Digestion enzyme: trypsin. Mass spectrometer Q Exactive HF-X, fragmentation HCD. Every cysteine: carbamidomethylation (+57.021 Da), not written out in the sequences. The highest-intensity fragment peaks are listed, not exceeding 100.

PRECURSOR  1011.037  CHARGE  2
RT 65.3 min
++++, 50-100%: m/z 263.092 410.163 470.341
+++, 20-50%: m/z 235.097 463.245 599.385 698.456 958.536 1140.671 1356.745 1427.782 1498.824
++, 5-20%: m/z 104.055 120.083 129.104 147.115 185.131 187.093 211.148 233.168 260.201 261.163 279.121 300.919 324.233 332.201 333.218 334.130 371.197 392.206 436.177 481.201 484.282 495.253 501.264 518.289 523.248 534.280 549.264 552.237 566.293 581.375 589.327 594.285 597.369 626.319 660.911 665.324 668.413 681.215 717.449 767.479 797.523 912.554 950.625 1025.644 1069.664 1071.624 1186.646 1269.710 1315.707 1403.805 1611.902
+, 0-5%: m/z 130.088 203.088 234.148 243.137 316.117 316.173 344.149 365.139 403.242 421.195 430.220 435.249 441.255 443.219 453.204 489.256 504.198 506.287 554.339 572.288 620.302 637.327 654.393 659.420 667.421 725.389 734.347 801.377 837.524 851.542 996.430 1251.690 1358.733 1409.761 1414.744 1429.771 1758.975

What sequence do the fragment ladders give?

A neutral mass of 2020.059 Da follows from the precursor at m/z 1011.037 with charge 2+.

We read the y series from the C-terminus, starting from water plus a proton (19.018):
y1 147.115: +128.097 = K
y2 260.201: +113.086 = L/I
y4 470.341: +210.140 = a gap consistent with L/I + P
y5 599.385: +129.044 = E
y6 698.456: +99.071 = V
y7 797.523: +99.067 = V
y8 912.554: +115.031 = D
y9 1025.644: +113.090 = L/I
y10 1140.671: +115.027 = D
y11 1269.710: +129.039 = E
y12 1356.745: +87.035 = S
y13 1427.782: +71.037 = A
y14 1498.824: +71.042 = A
y15 1611.902: +113.078 = L/I
y16 1758.975: +147.073 = F
The last y ion falls 262.09 short of MH+, which corresponds to a gap consistent with D + F, or M + M

b series (read from the N-terminus; start 1.007, a proton):
b2 263.092: +262.085 = a gap consistent with D + F, or M + M
b3 410.163: +147.071 = F
b4 523.248: +113.085 = L/I
b5 594.285: +71.037 = A
b6 665.324: +71.039 = A
b? 996.430: +331.106 = an open gap

Result: [262.085]FLAASEDLDVVE[210.140]LK, incomplete where a mass is shown. Read L as L or I.

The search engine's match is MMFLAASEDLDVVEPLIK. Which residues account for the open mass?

262.085: MM, 262.081 by calculation
210.140: PL, 210.137 by calculation
Total: 2020.026 Da calculated, 2020.059 Da from the precursor.

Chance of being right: 0.99
Fragment assignments: 147.115 (y1), 260.201 (y2), 470.341 (y4), 599.385 (y5), 698.456 (y6), 797.523 (y7), 912.554 (y8), 1025.644 (y9), 1140.671 (y10), 1269.710 (y11), 1356.745 (y12), 1427.782 (y13), 1498.824 (y14), 1611.902 (y15), 1758.975 (y16), 263.092 (b2), 410.163 (b3), 523.248 (b4), 594.285 (b5), 665.324 (b6), 996.430 (b9), 129.104 (y1-H2O), 130.088 (y1-NH3), 581.375 (y5-H2O), 1251.690 (y11-H2O), 1409.761 (y13-H2O), 734.347 (b7-H2O), 235.097 (a2), 495.253 (a4), 566.293 (a5), 637.327 (a6), 185.131 (int LA), 211.148 (int PL), 233.168 (int FL-CO), 261.163 (int FL), 279.121 (int MF), 324.233 (int PLI), 332.201 (int FLA), 344.149 (int DLD), 392.206 (int MFL), 403.242 (int FLAA), 443.219 (int DLDV), 463.245 (int MFLA), 104.055 (M immonium), 120.083 (F immonium)